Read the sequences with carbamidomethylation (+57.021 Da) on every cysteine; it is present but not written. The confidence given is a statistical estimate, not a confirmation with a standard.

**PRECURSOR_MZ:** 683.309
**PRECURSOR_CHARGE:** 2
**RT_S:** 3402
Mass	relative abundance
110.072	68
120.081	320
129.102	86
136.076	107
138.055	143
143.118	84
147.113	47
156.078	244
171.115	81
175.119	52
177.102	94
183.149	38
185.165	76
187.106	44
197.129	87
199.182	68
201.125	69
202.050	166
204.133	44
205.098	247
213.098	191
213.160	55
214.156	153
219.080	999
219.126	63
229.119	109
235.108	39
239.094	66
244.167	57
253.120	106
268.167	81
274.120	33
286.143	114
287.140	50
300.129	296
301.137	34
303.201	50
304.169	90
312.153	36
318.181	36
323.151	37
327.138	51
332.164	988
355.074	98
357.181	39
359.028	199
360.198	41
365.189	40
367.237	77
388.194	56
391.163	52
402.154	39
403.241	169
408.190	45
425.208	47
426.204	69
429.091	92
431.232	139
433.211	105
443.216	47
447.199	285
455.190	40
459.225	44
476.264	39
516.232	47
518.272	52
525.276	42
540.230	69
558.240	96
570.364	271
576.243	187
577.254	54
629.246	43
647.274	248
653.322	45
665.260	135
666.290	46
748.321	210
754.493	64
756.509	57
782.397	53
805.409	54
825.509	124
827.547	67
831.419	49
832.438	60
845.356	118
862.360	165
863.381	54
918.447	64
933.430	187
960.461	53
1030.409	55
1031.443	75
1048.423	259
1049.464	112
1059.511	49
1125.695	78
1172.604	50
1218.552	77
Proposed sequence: FGLDANTAEFSGH [99%]
PTMs: none; Molecular formula: C60H84N16O21; Share of listed intensity explained: 31%; Cleavages seen: 12 of 12; Measured neutral mass: 1364.603 Da; Specificity: one end was not made by the enzyme; Order not fixed by the main ion series: none
Identified fragments: 110.07 (imm(H)) | 120.08 (imm(F)) | 156.08 (y1) | 177.10 (a2) | 205.10 (b2) | 213.10 (y2) | 300.13 (y3) | 318.18 (b3) | 433.21 (b4) | 447.20 (y4) | 558.24 (y5-H2O) | 576.24 (y5) | 647.27 (y6) | 748.32 (y7) | 845.36 (y8-NH3) | 862.36 (y8) | 1030.41 (y10-H2O) | 1048.42 (y10) | 1049.46 (b10-NH3) | 1218.55 (y12)

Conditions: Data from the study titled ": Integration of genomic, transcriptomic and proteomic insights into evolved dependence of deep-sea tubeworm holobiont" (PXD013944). Proteins were digested with trypsin. Instrument used: LTQ Orbitrap.